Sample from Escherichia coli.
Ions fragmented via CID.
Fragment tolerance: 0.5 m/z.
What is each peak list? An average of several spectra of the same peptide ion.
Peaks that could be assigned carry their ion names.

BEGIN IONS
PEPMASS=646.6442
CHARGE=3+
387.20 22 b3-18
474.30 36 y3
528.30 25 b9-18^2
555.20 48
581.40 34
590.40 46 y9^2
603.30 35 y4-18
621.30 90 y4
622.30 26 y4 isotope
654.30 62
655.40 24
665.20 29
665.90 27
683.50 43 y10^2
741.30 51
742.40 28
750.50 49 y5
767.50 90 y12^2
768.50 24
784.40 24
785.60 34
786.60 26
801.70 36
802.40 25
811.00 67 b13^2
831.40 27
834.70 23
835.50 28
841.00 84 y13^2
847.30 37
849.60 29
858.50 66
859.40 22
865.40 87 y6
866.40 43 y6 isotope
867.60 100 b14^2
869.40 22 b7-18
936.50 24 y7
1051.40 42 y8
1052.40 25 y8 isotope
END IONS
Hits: {"EKFPAWQDADEFRLW": "99%"}
Modifications: none
Elemental formula: C92H124N22O25
Explained intensity: 58%
Bond coverage: 12 of 14
Source protein: Omega-amidase YafV (yafV, Q47679)
Residues: 242-256
Organism: Escherichia coli